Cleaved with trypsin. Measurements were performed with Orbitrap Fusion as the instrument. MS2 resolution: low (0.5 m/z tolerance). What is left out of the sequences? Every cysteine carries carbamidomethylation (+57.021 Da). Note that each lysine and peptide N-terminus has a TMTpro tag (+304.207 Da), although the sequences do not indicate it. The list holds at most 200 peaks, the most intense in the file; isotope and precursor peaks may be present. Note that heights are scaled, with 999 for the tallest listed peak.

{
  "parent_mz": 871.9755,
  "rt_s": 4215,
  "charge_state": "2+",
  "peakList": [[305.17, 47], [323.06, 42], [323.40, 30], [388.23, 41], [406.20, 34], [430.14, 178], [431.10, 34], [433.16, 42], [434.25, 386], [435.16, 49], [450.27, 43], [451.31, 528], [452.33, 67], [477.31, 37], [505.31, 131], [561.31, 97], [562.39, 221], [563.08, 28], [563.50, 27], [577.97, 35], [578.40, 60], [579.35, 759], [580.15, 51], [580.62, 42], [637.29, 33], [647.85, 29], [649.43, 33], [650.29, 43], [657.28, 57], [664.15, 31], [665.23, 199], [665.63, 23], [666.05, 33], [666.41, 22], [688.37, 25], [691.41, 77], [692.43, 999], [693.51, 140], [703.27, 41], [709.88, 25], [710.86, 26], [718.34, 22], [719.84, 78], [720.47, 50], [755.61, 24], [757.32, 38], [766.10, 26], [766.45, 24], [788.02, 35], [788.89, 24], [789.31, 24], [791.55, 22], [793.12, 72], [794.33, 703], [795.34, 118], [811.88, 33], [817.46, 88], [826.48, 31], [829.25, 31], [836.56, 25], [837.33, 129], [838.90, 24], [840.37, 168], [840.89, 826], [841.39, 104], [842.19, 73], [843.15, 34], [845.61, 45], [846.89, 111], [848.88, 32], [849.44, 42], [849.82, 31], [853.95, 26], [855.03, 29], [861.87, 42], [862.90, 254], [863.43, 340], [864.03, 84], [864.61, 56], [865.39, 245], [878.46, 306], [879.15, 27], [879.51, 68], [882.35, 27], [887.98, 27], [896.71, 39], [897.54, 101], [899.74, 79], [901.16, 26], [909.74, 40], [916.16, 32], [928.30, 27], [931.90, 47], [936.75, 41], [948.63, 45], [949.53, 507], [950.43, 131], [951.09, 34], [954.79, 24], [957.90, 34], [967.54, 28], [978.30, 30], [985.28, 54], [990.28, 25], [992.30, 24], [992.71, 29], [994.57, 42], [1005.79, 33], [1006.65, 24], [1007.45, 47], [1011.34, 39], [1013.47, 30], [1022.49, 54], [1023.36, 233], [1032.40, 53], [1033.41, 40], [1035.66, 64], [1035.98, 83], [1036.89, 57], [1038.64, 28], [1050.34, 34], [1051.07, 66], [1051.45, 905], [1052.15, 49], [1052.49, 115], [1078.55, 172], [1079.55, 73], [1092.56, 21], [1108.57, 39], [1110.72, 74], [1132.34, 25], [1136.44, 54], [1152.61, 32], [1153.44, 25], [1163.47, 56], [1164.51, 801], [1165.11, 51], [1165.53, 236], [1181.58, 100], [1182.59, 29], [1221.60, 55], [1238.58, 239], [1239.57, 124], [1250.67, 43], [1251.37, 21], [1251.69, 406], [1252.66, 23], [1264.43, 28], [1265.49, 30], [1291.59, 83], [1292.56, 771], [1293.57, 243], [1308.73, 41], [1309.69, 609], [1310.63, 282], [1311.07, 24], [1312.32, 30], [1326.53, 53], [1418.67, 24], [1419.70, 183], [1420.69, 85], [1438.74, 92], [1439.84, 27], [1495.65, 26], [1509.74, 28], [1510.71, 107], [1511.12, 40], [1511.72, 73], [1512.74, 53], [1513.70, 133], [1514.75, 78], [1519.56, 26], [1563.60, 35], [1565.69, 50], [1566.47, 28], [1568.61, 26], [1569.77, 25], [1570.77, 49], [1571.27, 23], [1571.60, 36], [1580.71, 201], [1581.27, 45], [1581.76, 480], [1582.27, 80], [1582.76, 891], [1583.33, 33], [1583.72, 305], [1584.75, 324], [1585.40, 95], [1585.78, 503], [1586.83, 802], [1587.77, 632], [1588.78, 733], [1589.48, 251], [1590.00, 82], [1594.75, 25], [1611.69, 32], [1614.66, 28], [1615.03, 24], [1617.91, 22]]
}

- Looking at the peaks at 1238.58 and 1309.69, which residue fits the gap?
  Spacing 71.11 -> alanine (A), residue mass 71.04.

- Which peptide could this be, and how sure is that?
  #1 EACEAWLQK | 0.99

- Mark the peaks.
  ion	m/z
a(1)	406.20
b(1)	434.25
b(1) isotope	435.16
y(1)	451.31
y(1) isotope	452.33
a(2)	477.31
b(2)	505.31
y(2)-H2O	561.31
y(2)-NH3	562.39
y(2)	579.35
a(3)	637.29
b(3)	665.23
y(3)	692.43
y(3) isotope	693.51
b(4)	794.33
b(4) isotope	795.34
precursor-H2O++	862.90
b(5)	865.39
y(4)	878.46
y(5)	949.53
y(5) isotope	950.43
b(6)	1051.45
y(6)	1078.55
y(6) isotope	1079.55
b(7)	1164.51
y(7)-NH3	1221.60
y(7)	1238.58
y(7) isotope	1239.57
y(8)-H2O	1291.59
b(8)	1292.56
b(8) isotope	1293.57
y(8)	1309.69
y(8) isotope	1310.63

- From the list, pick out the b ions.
  b1, b2, b3, b4, b5, b6, b7 and b8.